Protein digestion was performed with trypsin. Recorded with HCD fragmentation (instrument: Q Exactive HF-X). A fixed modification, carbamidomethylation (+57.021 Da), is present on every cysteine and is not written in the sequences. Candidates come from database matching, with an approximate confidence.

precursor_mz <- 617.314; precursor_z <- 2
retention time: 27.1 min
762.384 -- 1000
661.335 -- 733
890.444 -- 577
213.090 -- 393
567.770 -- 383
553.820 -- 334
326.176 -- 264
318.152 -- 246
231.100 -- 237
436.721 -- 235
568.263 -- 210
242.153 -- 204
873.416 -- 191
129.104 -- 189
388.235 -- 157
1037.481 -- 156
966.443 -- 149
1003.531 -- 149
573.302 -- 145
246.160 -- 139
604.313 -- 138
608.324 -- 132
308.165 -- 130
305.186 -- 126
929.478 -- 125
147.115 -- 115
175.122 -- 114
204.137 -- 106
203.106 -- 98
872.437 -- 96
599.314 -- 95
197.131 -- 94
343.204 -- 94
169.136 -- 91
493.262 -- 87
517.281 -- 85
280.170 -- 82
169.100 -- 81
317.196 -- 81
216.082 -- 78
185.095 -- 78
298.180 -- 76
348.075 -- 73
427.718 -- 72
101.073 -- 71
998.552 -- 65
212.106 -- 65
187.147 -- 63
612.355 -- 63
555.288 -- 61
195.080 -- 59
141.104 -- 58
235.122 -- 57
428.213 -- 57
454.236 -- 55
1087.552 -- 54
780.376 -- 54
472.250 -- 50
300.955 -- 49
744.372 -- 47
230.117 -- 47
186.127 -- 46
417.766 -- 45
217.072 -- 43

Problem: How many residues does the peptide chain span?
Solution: A total of 12 residues.

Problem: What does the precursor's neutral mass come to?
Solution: 1232.613 Da, calculated as (m/z − 1.00728) × 2.

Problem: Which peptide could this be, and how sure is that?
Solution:
1. ETIQTGSEAAAR	99%

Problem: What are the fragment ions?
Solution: y_8 (762.38); y_7 (661.34); y_9 (890.44); b_2-H2O (213.09); b_3-H2O (326.18); b_2 (231.10); y_9-H2O++ (436.72); int(IQ) (242.15); y_9-NH3 (873.42); y_4 (388.24); y_10 (1003.53); y_2 (246.16); y_6 (604.31); y_1 (175.12); a_2 (203.11); y_9-H2O (872.44); int(TIQ) (343.20); y_10-H2O++ (493.26); y_5 (517.28); y_3 (317.20); Imm-Q (101.07); int(QT-H2O) (212.11); b_5-H2O (555.29); b_4-H2O (454.24); y_11-NH3 (1087.55); b_4 (472.25); y_8-H2O (744.37); int(QT) (230.12)

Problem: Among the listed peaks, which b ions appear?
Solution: b2 and b4.

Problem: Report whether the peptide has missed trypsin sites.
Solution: No missed sites.